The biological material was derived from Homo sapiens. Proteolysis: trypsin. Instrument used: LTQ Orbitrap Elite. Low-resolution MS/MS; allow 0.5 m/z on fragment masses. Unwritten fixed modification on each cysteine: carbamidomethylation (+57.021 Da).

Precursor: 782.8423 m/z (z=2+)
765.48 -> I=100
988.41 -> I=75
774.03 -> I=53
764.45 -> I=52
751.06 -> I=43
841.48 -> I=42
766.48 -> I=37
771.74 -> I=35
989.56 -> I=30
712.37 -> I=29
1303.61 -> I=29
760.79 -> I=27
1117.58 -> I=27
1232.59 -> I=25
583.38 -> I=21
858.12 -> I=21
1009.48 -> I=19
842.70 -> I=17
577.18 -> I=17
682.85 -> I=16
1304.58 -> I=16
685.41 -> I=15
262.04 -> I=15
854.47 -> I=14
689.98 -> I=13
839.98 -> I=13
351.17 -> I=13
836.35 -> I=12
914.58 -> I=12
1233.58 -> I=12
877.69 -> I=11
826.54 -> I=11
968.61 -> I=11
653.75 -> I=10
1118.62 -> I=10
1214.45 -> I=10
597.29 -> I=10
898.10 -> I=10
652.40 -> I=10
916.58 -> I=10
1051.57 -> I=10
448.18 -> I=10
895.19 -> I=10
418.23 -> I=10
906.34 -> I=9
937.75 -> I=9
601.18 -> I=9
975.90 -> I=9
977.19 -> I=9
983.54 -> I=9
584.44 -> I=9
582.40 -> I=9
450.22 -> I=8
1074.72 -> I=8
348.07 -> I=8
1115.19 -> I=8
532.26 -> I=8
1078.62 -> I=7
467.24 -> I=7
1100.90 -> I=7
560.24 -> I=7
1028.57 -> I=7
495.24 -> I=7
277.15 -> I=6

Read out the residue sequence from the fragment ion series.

With a charge of 2+, the precursor at m/z 782.8423 amounts to 1563.670 Da as a neutral molecule.

We read the y series from the C-terminus, starting from water plus a proton (19.018):
y? 351.17: +332.15 = an unassigned stretch
y? 450.22: +99.05 = V
y? 597.29: +147.07 = tentatively F, or M(+15.99)
y? 712.37: +115.08 = D
y? 841.48: +129.11 = E
y? 988.41: +146.93 = F
y? 1117.58: +129.17 = E
y? 1232.59: +115.01 = D
y? 1303.61: +71.02 = A
From the last y ion up to MH+: 261.07 = maybe C(+57.02) + T, or F + N, or M(+15.99) + N; order not shown

b series (read from the N-terminus; start 1.007, a proton):
b2 262.04: +261.03 = maybe C(+57.02) + T, or F + N, or M(+15.99) + N; order not shown
b? 448.18: +186.14 = maybe W, or A + D, or E + G, or S + V; order not shown
b? 577.18: +129.00 = E
b? 1115.19: +538.01 = an unassigned stretch
b? 1214.45: +99.26 = V
From the end of the b ladder to the whole peptide (MH+, less water): 332.22 = an unassigned stretch

These steps get as far as {261.03}ADEFED{147.07}V{332.15}, leaving the gaps open.

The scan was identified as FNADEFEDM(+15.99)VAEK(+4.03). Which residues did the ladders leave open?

261.03: FN, 261.111 by calculation
147.07: M(+15.99), 147.035 by calculation
332.15: AEK(+4.03), 332.200 by calculation
Total: 1563.670 Da calculated, 1563.670 Da from the precursor.

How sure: secure, 99%
Ion assignments: 351.17 -> y3, 450.22 -> y4, 597.29 -> y5, 712.37 -> y6, 841.48 -> y7, 988.41 -> y8, 1117.58 -> y9, 1232.59 -> y10, 1303.61 -> y11, 652.40 -> y11++, 262.04 -> b2, 448.18 -> b4, 577.18 -> b5, 1115.19 -> b9, 1214.45 -> b10, 560.24 -> b5-NH3, 836.35 -> b7-NH3, 774.03 -> p-H2O++, 989.56 -> y8 isotope, 1118.62 -> y9 isotope, 1233.58 -> y10 isotope, 1304.58 -> y11 isotope